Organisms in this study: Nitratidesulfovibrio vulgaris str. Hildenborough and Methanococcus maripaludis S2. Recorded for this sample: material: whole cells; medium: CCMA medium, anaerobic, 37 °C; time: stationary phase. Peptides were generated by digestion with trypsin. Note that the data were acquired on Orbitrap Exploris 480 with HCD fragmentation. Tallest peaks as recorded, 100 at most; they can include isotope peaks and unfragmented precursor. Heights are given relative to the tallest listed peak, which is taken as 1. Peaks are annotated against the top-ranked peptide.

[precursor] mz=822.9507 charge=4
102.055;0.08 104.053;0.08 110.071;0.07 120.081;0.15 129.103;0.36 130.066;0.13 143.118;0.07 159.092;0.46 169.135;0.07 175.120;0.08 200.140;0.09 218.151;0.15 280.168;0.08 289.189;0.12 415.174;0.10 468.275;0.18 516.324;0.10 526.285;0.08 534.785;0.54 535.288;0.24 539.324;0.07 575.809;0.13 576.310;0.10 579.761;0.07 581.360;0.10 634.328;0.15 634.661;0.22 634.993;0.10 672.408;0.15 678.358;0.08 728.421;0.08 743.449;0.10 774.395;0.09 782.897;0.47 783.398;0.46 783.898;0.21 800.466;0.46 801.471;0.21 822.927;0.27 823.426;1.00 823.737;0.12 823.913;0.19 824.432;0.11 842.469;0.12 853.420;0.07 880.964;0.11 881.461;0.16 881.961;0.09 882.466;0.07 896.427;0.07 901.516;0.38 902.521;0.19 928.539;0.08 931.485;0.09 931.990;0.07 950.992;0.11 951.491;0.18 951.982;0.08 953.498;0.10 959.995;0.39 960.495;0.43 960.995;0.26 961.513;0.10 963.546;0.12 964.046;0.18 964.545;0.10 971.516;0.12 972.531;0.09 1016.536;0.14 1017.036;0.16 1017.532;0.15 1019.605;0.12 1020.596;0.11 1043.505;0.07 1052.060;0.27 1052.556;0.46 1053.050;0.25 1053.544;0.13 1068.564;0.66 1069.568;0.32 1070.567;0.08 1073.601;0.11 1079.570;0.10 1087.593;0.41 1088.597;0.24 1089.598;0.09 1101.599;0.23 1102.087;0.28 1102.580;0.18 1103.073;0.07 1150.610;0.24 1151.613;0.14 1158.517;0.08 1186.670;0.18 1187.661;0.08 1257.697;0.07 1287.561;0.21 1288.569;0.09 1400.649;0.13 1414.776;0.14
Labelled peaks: 218.151 = y2 +KA | 289.189 = y3 +A | 516.324 = y5 +NI | 672.408 = y7 +GV | 743.449 = y8 +A | 800.466 = y9 +G | 901.516 = y10 +T | 1087.593 = y11 +W | 1186.670 = y12 +V | 1257.697 = y13 +A | 1079.570 = b10 | 1150.610 = b11 +A | 575.809 = b11 2+ | 782.897 = b15 2+ | 880.964 = b17 2+ +PV | 931.485 = b18 2+ +T | 959.995 = b19 2+ +G | 1016.536 = b20 2+ +L | 1052.060 = b21 2+ +A | 1101.599 = b22 2+ +V | 200.140 = y2-H2O | 950.992 = b19-H2O 2+ | 951.491 = b19-NH3 2+ | 539.324 = PVTGLA internal | 102.055 = imm. E | 104.053 = imm. M | 110.071 = imm. H | 159.092 = imm. W | 576.310 = b11 2+ isotope | 783.398 = b15 2+ isotope | 783.898 = b15 2+ 2nd isotope | 801.471 = y9 isotope | 881.461 = b17 2+ isotope | 881.961 = b17 2+ 2nd isotope | 882.466 = b17 2+ 3rd isotope | 902.521 = y10 isotope | 931.990 = b18 2+ isotope | 960.495 = b19 2+ isotope | 960.995 = b19 2+ 2nd isotope | 1017.036 = b20 2+ isotope | 1017.532 = b20 2+ 2nd isotope | 1052.556 = b21 2+ isotope | 1053.050 = b21 2+ 2nd isotope | 1053.544 = b21 2+ 3rd isotope | 1088.597 = y11 isotope | 1089.598 = y11 2nd isotope | 1151.613 = b11 isotope
Interpretation: GKGENVMHLLAPSTEPVTGLAVWTGAGVNIAKA [near certain, 99%]
Modified residues: none | Share of listed intensity explained: 52% | Cleavages seen: 16 of 32 | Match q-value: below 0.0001 | From protein: Menaquinone reductase, molybdopterin-binding-like subunit (qrcB, Q72E84) | Location: 659-691 | Protein's organism: Nitratidesulfovibrio vulgaris | Observed mass: 3287.774 Da